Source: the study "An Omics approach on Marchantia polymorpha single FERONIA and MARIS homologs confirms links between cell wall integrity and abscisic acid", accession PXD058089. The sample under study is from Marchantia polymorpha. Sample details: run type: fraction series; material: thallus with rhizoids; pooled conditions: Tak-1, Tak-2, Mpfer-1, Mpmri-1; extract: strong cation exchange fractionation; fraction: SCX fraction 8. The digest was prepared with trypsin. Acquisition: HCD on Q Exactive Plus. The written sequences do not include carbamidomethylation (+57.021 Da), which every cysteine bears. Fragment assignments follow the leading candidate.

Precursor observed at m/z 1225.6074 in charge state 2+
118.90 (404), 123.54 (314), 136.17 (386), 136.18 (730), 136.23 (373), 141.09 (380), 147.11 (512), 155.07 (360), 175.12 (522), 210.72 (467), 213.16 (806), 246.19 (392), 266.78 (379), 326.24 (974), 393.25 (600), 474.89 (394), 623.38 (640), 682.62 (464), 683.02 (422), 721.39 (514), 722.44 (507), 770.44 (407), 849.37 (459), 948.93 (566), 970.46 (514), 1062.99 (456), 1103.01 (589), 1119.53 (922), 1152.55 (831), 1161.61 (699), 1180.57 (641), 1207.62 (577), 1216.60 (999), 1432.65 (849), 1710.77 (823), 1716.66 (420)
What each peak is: 147.11 [y1]; 393.25 [y3]; 721.39 [y6]; 1180.57 [y10]; 1432.65 [y12]; 1710.77 [y14]; 948.93 [y16++]; 1062.99 [y18++]; 1119.53 [y19++]; 213.16 [b2]; 326.24 [b3]; 1103.01 [b19++]; 1152.55 [b20++]; 623.38 [b6-H2O]; 722.44 [b7-H2O]; 1216.60 [parent-H2O++]
Likeliest peptide: VIIVESVYDHDSKEDEAQFVK
Conf.: confident
Theoretical neutral mass: 2449.2013 Da
Precursor error: -0.4 ppm
Bond coverage: 10 of 20
Precursor neutral mass: 2449.200 Da